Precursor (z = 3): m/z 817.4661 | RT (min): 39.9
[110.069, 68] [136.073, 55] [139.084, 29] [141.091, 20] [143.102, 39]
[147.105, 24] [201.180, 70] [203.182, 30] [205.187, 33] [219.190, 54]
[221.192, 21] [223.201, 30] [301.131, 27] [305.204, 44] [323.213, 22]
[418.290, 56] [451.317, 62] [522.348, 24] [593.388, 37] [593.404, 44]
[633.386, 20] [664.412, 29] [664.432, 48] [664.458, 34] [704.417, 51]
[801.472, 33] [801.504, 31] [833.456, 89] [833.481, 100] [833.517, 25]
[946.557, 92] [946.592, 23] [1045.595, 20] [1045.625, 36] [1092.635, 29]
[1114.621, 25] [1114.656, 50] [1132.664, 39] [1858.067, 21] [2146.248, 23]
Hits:
- [iTRAQ8plex]-LTNAEIVSLLQYHAAAK[iTRAQ8plex] - almost certain
Chemical formula: C97[13C]14H184N28[15N]2O31; Precursor mass error: -15.9 ppm; Matched intensity: 47%; Cleavages seen: 12 of 16; Order taken from the database: T2-N3, L9-Y12
Annotated peaks:
  110.07 Imm-H
  301.13 internal-YH
  418.29 b1
  451.32 y1
  522.35 y2
  593.39 y3
  633.39 b3
  664.43 y4
  704.42 b4
  801.50 y5
  833.46 b5
  946.56 b6
  1045.63 b7
  1114.66 b8-H2O
  1132.66 b8
  1858.07 b14

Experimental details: Source organism: Arachis hypogaea. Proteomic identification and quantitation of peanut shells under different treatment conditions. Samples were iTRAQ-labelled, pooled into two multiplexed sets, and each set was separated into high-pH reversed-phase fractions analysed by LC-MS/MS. Sample details: run type: fraction series; material: shell; extract: high-pH reversed-phase peptide fraction; itraq channels: mixed treatment conditions. Proteins were cut into peptides with trypsin. Acquisition instrument: TripleTOF 5600.